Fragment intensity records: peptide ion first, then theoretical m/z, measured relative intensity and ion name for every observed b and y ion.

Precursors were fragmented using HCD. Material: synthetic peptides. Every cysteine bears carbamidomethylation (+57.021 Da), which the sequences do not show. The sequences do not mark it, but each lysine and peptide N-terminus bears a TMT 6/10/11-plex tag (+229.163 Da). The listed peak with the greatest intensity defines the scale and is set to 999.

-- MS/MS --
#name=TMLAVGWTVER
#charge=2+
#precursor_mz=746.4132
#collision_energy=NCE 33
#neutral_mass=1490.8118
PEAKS
    peak 175.12 / 999 y1
    peak 304.16 / 50 y2
    peak 331.22 / 400 b1
    peak 403.23 / 50 y3
    peak 462.26 / 350 b2
    peak 504.28 / 40 y4
    peak 575.34 / 300 b3
    peak 646.38 / 440 b4
    peak 690.36 / 60 y5
    peak 745.45 / 450 b5
    peak 802.47 / 280 b6
    peak 846.45 / 220 y7
    peak 917.48 / 320 y8
    peak 988.55 / 110 b7
    peak 1030.57 / 200 y9
    peak 1089.60 / 100 b8
    peak 1161.61 / 220 y10
    peak 1317.71 / 140 b10

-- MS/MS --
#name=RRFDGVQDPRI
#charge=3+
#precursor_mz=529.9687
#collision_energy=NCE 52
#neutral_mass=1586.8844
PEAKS
    peak 132.10 / 20 y1
    peak 193.64 / 30 b1++
    peak 271.69 / 60 b2++
    peak 288.20 / 70 y2
    peak 345.22 / 90 b3++
    peak 385.26 / 999 y3
    peak 402.74 / 330 b4++
    peak 431.25 / 130 b5++
    peak 480.78 / 100 b6++
    peak 544.81 / 50 b7++
    peak 602.33 / 20 b8++
    peak 784.43 / 20 y7

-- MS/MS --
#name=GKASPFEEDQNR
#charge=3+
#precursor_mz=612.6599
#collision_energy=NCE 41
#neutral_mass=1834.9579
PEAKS
    peak 175.12 / 539 y1
    peak 287.19 / 80 b1
    peak 289.16 / 80 y2
    peak 322.73 / 120 b2++
    peak 358.25 / 170 b3++
    peak 401.76 / 529 b4++
    peak 417.22 / 999 y3
    peak 450.29 / 40 b5++
    peak 523.82 / 310 b6++
    peak 532.25 / 210 y4
    peak 588.34 / 390 b7++
    peak 644.45 / 40 b2
    peak 652.87 / 180 b8++
    peak 661.29 / 210 y5
    peak 710.38 / 440 b9++
    peak 715.49 / 60 b3
    peak 775.39 / 30 y11++
    peak 790.33 / 120 y6
    peak 802.52 / 50 b4
    peak 831.43 / 110 b11++
    peak 937.40 / 120 y7
    peak 1034.45 / 310 y8
    peak 1121.49 / 110 y9
    peak 1192.52 / 90 y10

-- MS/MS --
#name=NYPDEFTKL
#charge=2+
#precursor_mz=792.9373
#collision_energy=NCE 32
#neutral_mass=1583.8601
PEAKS
    peak 344.21 / 929 b1
    peak 489.36 / 230 y2
    peak 507.28 / 999 b2
    peak 539.80 / 40 y7++
    peak 590.41 / 190 y3
    peak 604.33 / 20 b3
    peak 621.33 / 70 y8++
    peak 719.36 / 579 b4
    peak 727.39 / 410 b8++
    peak 737.48 / 160 y4
    peak 848.40 / 170 b5
    peak 866.52 / 450 y5
    peak 981.55 / 80 y6
    peak 995.47 / 70 b6
    peak 1078.60 / 849 y7
    peak 1096.51 / 50 b7
    peak 1241.66 / 160 y8

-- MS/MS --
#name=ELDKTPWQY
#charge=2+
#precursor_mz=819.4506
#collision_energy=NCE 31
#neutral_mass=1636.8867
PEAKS
    peak 182.08 / 10 y1
    peak 310.14 / 80 y2
    peak 359.21 / 240 b1
    peak 472.30 / 120 b2
    peak 472.79 / 150 b4++
    peak 496.22 / 20 y3
    peak 523.32 / 400 b5++
    peak 571.84 / 50 b6++
    peak 587.32 / 649 b3
    peak 593.27 / 160 y4
    peak 664.88 / 629 b7++
    peak 694.32 / 50 y5
    peak 728.91 / 999 b8++
    peak 944.58 / 150 b4
    peak 1045.63 / 290 b5
    peak 1051.58 / 330 y6
    peak 1142.68 / 20 b6
    peak 1166.60 / 90 y7
    peak 1279.69 / 130 y8
    peak 1328.76 / 70 b7

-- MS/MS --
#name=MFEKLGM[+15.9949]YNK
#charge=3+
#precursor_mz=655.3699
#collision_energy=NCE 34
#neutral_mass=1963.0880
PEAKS
    peak 361.21 / 80 b1
    peak 376.28 / 70 y1
    peak 490.32 / 50 y2
    peak 497.79 / 90 b4++
    peak 508.28 / 30 b2
    peak 554.34 / 100 b5++
    peak 582.85 / 80 b6++
    peak 637.32 / 70 b3
    peak 653.38 / 80 y3
    peak 656.36 / 999 b7++
    peak 664.39 / 30 y7++
    peak 728.92 / 20 y8++
    peak 794.92 / 20 b9++
    peak 802.45 / 30 y9++
    peak 857.44 / 20 y5
    peak 970.52 / 10 y6

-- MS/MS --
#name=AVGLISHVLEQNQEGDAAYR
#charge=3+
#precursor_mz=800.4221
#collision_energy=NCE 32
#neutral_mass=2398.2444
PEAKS
    peak 175.12 / 90 y1
    peak 301.21 / 40 b1
    peak 338.18 / 50 y2
    peak 400.28 / 40 b2
    peak 409.22 / 40 y3
    peak 454.28 / 999 b7++
    peak 457.30 / 50 b3
    peak 480.26 / 310 y4
    peak 503.82 / 669 b8++
    peak 560.36 / 260 b9++
    peak 570.38 / 220 b4
    peak 595.28 / 20 y5
    peak 624.88 / 270 b10++
    peak 652.30 / 160 y6
    peak 683.47 / 270 b5
    peak 688.91 / 120 b11++
    peak 745.93 / 80 b12++
    peak 770.50 / 669 b6
    peak 781.35 / 130 y7
    peak 809.96 / 60 b13++
    peak 815.38 / 30 y14++
    peak 858.90 / 10 y15++
    peak 874.48 / 30 b14++
    peak 907.56 / 80 b7
    peak 909.41 / 100 y8
    peak 960.50 / 40 b16++
    peak 996.02 / 20 b17++
    peak 1006.62 / 40 b8
    peak 1023.45 / 200 y9
    peak 1031.54 / 20 b18++
    peak 1113.07 / 10 b19++
    peak 1119.71 / 20 b9
    peak 1151.51 / 170 y10
    peak 1248.75 / 20 b10
    peak 1280.55 / 240 y11
    peak 1393.63 / 340 y12
    peak 1492.70 / 80 y13

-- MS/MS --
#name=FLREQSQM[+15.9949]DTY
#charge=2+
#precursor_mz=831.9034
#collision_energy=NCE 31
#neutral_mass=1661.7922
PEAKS
    peak 182.08 / 119 y1
    peak 283.13 / 143 y2
    peak 377.24 / 119 b1
    peak 452.27 / 119 b5++
    peak 490.32 / 71 b2
    peak 495.78 / 48 b6++
    peak 559.81 / 262 b7++
    peak 633.33 / 119 b8++
    peak 646.42 / 48 b3
    peak 690.84 / 999 b9++
    peak 741.37 / 238 b10++
    peak 775.47 / 95 b4
    peak 903.52 / 119 b5
    peak 990.56 / 143 b6
    peak 1118.62 / 190 b7
    peak 1286.57 / 48 y10

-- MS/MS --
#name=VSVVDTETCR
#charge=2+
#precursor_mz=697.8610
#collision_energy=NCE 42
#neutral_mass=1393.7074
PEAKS
    peak 175.12 / 709 y1
    peak 329.24 / 639 b1
    peak 335.15 / 180 y2
    peak 416.27 / 639 b2
    peak 436.20 / 529 y3
    peak 515.34 / 569 b3
    peak 565.24 / 80 y4
    peak 614.41 / 310 b4
    peak 666.29 / 999 y5
    peak 729.43 / 599 b5
    peak 781.31 / 100 y6
    peak 830.48 / 110 b6
    peak 880.38 / 80 y7
    peak 959.52 / 100 b7
    peak 979.45 / 50 y8
    peak 1060.57 / 10 b8
    peak 1066.48 / 220 y9

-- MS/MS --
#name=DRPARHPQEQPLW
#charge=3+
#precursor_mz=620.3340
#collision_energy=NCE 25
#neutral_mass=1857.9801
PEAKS
    peak 205.10 / 610 y1
    peak 251.15 / 111 b2++
    peak 318.18 / 139 y2
    peak 345.20 / 83 b1
    peak 413.25 / 166 b5++
    peak 415.23 / 194 y3
    peak 481.78 / 111 b6++
    peak 501.30 / 55 b2
    peak 543.29 / 999 y4
    peak 594.33 / 111 b8++

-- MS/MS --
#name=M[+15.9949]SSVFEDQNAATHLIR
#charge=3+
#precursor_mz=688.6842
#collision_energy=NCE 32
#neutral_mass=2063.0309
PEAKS
    peak 175.12 / 260 y1
    peak 269.68 / 100 y4++
    peak 288.20 / 140 y2
    peak 320.20 / 80 y5++
    peak 355.72 / 90 y6++
    peak 377.21 / 40 b1
    peak 391.24 / 90 y7++
    peak 401.29 / 170 y3
    peak 448.26 / 70 y8++
    peak 464.24 / 30 b2
    peak 512.29 / 60 y9++
    peak 538.35 / 270 y4
    peak 551.27 / 200 b3
    peak 569.80 / 80 y10++
    peak 634.32 / 60 y11++
    peak 639.39 / 470 y5
    peak 650.34 / 999 b4
    peak 707.86 / 50 y12++
    peak 710.43 / 679 y6
    peak 781.47 / 490 y7
    peak 797.41 / 460 b5
    peak 888.92 / 30 b14++
    peak 895.51 / 490 y8
    peak 926.45 / 280 b6
    peak 1023.57 / 110 y9
    peak 1041.48 / 230 b7
    peak 1138.60 / 160 y10
    peak 1169.53 / 60 b8
    peak 1267.64 / 40 y11

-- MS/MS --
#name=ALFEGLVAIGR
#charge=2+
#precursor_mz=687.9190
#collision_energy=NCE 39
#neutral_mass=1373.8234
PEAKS
    peak 175.12 / 559 y1
    peak 232.14 / 200 y2
    peak 301.21 / 999 b1
    peak 345.22 / 100 y3
    peak 414.29 / 659 b2
    peak 416.26 / 200 y4
    peak 515.33 / 90 y5
    peak 561.36 / 340 b3
    peak 628.41 / 50 y6
    peak 685.44 / 759 y7
    peak 690.40 / 410 b4
    peak 747.42 / 819 b5
    peak 814.48 / 350 y8
    peak 860.51 / 929 b6
    peak 959.58 / 440 b7
    peak 961.55 / 519 y9
    peak 1030.61 / 420 b8
    peak 1074.63 / 529 y10
    peak 1143.70 / 60 b9